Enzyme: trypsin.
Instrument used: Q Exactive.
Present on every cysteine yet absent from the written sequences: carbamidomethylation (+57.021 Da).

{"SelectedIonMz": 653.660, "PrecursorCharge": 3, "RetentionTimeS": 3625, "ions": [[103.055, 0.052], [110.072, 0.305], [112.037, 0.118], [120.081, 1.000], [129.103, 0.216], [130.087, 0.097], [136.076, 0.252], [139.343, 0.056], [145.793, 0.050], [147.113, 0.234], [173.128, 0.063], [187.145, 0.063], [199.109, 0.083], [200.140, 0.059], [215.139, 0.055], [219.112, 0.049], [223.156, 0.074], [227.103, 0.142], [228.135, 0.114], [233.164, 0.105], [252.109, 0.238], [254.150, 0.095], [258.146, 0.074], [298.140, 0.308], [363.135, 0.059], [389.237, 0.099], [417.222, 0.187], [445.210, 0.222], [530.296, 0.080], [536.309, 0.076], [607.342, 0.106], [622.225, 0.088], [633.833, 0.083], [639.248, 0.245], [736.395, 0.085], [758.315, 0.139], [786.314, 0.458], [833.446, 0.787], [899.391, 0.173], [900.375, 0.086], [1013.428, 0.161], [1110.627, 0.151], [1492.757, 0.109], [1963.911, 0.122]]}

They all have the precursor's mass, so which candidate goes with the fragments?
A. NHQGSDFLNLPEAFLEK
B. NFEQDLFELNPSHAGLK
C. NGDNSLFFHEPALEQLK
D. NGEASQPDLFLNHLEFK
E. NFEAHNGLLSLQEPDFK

The peptide is NHQGSDFLNLPEAFLEK (A). Matching the b and y ions to the spectrum gives 12 for A, 1 for B, 2 for C, 2 for D and 1 for E.

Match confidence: 0.99
Fragment ions: 110.072 (Imm-H) | 120.081 (Imm-F) | 129.103 (y1-H2O) | 130.087 (y1-NH3) | 147.113 (y1) | 199.109 (int(PE-CO)) | 200.140 (int(LN-CO)) | 219.112 (int(AF)) | 227.103 (int(PE)) | 228.135 (int(LN)) | 252.109 (b2) | 258.146 (y2-H2O) | 298.140 (int(PEA)) | 363.135 (b3-NH3) | 389.237 (y3) | 417.222 (y7++) | 445.210 (int(PEAF)) | 536.309 (y4) | 607.342 (y5) | 622.225 (b6-NH3) | 639.248 (b6) | 736.395 (y6) | 758.315 (a7) | 786.314 (b7) | 833.446 (y7) | 899.391 (b8) | 1013.428 (b9)